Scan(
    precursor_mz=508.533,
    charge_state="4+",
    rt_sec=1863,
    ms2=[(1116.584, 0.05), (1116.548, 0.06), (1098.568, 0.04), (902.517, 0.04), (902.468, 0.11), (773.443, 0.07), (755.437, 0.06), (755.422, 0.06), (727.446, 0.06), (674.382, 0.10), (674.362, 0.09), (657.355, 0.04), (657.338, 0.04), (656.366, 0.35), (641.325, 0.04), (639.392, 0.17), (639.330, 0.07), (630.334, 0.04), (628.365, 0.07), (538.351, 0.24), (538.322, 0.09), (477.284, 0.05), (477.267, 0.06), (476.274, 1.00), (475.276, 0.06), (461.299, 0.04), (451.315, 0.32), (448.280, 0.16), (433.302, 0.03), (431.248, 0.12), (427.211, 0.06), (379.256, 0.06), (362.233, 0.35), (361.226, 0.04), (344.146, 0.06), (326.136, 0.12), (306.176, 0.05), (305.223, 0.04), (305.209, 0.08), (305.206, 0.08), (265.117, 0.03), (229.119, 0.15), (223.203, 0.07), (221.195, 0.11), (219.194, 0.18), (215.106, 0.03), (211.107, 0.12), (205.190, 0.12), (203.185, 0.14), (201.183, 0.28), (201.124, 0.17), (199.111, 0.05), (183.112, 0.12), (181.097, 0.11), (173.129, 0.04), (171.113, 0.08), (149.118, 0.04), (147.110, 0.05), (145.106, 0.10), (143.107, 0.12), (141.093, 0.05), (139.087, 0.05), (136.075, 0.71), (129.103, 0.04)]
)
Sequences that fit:
#1 [iTRAQ8plex]-GNPTVEVDLYTSK[iTRAQ8plex] (0.99)
Mods: an iTRAQ 8-plex tag on the N-terminus and an iTRAQ 8-plex tag on K13; Formula: C76[13C]14H147N21[15N]2O29; Calculated monoisotopic mass: 2030.1145 Da; Backbone bonds with an ion: 8 of 12; Taxon: Felis catus; Neutral mass: 2030.103 Da
Ions assigned: Y immonium (136.075), internal-TV-CO (173.129), internal-TV-H2O (183.112), internal-TV (201.124), internal-VE-H2O (211.107), internal-VE (229.119), internal-YT (265.117), cleaved tag (305.209), internal-EVD-H2O (326.136), internal-EVD (344.146), b1 (362.233), a2 (448.280), y1 (451.315), b2 (476.274), y2 (538.351), y3 (639.392), b4-H2O (656.366), b4-NH3 (657.355), b4 (674.382), b5-H2O (755.437), b5 (773.443), b8-H2O (1098.568), b8 (1116.584)

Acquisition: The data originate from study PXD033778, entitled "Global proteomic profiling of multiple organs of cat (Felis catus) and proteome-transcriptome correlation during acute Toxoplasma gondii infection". Source species: Felis catus. The digestion used trypsin. These spectra were measured on TripleTOF 5600.